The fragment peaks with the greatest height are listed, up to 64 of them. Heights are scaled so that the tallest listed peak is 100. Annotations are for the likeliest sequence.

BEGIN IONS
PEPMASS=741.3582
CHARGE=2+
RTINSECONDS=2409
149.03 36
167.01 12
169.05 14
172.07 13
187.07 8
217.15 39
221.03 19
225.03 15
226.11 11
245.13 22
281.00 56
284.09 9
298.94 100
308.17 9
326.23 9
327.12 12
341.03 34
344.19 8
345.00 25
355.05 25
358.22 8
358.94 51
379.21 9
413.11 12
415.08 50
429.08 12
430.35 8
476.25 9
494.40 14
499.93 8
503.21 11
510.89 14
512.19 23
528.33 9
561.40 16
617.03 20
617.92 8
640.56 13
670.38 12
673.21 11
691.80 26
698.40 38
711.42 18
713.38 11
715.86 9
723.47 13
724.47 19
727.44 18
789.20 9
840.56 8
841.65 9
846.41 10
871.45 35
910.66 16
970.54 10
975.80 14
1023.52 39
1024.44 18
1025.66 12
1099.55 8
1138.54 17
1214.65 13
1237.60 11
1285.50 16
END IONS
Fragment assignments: y2 +VR(+10) (284.09), y4 +PL (494.40), y6 +GC(cam) (711.42), y7 +C(cam) (871.45), y8 +V (970.54), y9 +E (1099.55), y10 +D (1214.65), y11 +A (1285.50), y12²⁺ +P (691.80), b5 (512.19), y3-H2O (379.21), y4-H2O (476.25), a2 (169.05), a4 (355.05)
Match: VPADEVC(cam)GC(cam)PLVR(+10) (90%)
Mass error: -1.6 ppm | Share of listed intensity explained: 19% | Bond coverage: 9 of 12 | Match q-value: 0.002 | Protein match: CXXC-type zinc finger protein 1 (CXXC1, Q9P0U4) | Order taken from the database: G8-C9, P10-L11, V12-R13

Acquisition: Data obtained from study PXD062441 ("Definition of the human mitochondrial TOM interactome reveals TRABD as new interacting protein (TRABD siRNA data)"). The sample comes from Homo sapiens. Sample conditions: strain: HEK293 Flp-In T-REx; material: whole cell lysate; medium: SILAC DMEM high glucose with 10% dialyzed FBS; time: 72 h after siRNA transfection; silac mix: TRABD siRNA versus non-targeting siRNA. The enzyme used for digestion was trypsin. Fragmentation: HCD; instrument: Orbitrap Ascend. Low-resolution MS/MS; allow 0.5 m/z on fragment masses.